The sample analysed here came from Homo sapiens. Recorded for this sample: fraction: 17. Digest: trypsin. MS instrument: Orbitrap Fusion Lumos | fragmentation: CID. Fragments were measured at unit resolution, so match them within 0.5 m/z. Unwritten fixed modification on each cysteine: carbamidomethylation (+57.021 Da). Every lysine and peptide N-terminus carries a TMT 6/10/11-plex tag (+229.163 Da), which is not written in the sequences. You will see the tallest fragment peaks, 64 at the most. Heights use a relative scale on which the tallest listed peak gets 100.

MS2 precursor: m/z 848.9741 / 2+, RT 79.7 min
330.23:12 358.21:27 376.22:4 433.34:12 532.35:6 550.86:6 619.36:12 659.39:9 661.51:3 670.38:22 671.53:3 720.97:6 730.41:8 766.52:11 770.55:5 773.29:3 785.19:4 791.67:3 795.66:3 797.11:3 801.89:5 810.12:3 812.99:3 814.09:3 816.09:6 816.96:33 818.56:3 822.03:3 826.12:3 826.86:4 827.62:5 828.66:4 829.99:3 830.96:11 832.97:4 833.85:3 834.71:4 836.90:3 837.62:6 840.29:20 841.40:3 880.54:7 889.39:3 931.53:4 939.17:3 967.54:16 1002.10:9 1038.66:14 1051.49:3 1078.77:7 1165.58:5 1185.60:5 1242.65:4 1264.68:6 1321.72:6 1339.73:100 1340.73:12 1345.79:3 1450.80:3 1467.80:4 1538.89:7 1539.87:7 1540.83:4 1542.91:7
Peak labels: 376.22 y1 +K | 433.34 y2 +G | 532.35 y3 +V | 619.36 y4 +S | 766.52 y5 +F | 880.54 y6 +N | 967.54 y7 +S | 1038.66 y8 +A | 1185.60 y9 +F | 1242.65 y10 +G | 1339.73 y11 +P | 670.38 y11^2+ | 358.21 b1 +Q | 659.39 b4 +PGF | 730.41 b5 +A | 931.53 b7 +SN | 1165.58 b9 +FS | 1264.68 b10 +V | 330.23 a1 | 840.29 precursor-H2O^2+ | 1340.73 y11 M+1
Proposed peptide: QPGFASNFSVGK 99%
Modified residues: only the fixed ones; Theoretical neutral mass: 1695.9350 Da; Error: -0.8 ppm; Share of listed intensity explained: 59%; Bonds covered: 11 of 11; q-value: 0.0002; Protein match: Tudor domain-containing protein 7 (TDRD7, Q8NHU6)